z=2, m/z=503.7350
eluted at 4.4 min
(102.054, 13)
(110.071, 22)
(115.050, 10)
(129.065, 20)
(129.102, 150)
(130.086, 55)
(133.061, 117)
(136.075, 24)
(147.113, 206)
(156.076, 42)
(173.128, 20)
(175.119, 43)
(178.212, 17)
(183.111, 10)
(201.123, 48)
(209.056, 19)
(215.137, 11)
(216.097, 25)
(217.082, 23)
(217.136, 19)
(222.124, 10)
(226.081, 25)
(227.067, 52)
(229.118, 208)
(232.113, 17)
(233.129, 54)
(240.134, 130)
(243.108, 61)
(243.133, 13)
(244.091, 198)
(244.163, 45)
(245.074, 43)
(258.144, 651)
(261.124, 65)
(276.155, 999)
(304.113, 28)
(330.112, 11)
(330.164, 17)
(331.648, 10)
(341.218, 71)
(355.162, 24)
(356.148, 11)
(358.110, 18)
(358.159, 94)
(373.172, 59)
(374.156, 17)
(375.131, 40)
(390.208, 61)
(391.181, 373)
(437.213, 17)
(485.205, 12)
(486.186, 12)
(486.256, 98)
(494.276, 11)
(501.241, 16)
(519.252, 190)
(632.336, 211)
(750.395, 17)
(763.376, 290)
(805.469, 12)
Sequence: DQMIESQR
Chance of being right: 0.98
Close rivals: -
Mods: none | Formula: C39H67N13O16S | Calculated mass: 1005.4549 Da | Error: +0.5 ppm | Matched intensity: 23% | Bond coverage: 5 of 7 | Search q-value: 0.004 | Precursor neutral mass: 1005.455 Da
Fragment assignments: 102.05 -> immonium E, 175.12 -> y1, 216.10 -> a2, 226.08 -> b2-18, 227.07 -> b2-17, 244.09 -> b2, 330.16 -> int. IES, 358.11 -> b3-17, 375.13 -> b3, 390.21 -> y3, 437.21 -> y7-18^2, 501.24 -> y4-18, 519.25 -> y4, 632.34 -> y5, 763.38 -> y6

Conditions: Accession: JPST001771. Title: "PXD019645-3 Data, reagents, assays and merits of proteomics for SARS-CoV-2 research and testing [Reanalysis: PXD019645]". Experimental condition: material: cells. Peptides were generated by digestion with trypsin. Which instrument? Orbitrap Fusion Lumos.